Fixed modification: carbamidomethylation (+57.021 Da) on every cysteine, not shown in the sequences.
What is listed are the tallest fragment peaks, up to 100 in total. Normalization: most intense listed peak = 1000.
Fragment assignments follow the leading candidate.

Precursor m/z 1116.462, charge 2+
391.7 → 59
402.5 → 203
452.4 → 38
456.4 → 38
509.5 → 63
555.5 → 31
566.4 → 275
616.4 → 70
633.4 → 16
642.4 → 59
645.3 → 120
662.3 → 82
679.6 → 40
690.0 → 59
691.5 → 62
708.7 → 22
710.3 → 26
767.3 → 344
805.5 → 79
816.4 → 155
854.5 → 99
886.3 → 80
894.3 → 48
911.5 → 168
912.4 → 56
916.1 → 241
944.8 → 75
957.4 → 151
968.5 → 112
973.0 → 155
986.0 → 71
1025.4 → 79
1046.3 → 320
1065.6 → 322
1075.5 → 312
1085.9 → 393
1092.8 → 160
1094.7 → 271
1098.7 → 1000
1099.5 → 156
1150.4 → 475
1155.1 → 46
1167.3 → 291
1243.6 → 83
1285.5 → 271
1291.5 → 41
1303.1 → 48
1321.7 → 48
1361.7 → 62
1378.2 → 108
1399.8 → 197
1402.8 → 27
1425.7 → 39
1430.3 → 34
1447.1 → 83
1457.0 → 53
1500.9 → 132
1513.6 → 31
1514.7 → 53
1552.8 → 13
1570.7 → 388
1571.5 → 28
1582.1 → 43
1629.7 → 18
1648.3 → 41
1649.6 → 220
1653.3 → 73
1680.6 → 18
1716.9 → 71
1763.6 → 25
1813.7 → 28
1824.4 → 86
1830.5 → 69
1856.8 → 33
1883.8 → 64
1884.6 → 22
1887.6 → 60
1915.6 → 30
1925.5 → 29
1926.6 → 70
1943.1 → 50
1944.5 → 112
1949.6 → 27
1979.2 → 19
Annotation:
y4: 452.4
y6: 566.4
b6-17: 645.3
b6: 662.3
y8: 710.3
y9: 767.3
a9: 805.5
b9-17: 816.4
y10: 854.5
y11-17: 894.3
y11: 911.5
y11 iso1: 912.4
y21^2+: 916.1
y12: 968.5
y23^2+: 973.0
y24^2+: 1046.3
y13: 1065.6
b12-17: 1150.4
b12: 1167.3
y15: 1285.5
b14: 1321.7
b15-17: 1361.7
y16: 1399.8
y18: 1513.6
y19-18: 1552.8
y19: 1570.7
y19 iso1: 1571.5
b19-17: 1649.6
y20-17: 1716.9
b21-17: 1763.6
y21-17: 1813.7
Call: [+26.0157]-NM[+15.9949]GGPYGGGNYGPGGSGGSGGYGGR [65%]
Precursor neutral mass: 2230.909 Da

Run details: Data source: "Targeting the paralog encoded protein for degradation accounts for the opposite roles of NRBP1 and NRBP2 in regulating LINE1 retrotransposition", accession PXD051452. Species: Homo sapiens. The study asks how the paralogous pseudokinases NRBP1 and NRBP2 regulate LINE1 retrotransposition. Endogenous NRBP1/2 was immunoprecipitated from MCF-7 cells with an antibody recognising both proteins and compared with a normal rabbit IgG control, in three replicates, to define the interactome. Conditions of this sample: strain: MCF-7; material: cells; extract: immunoprecipitate, in-gel trypsin digest. Cleavage enzyme: trypsin. MS2 resolution: low (0.5 m/z tolerance).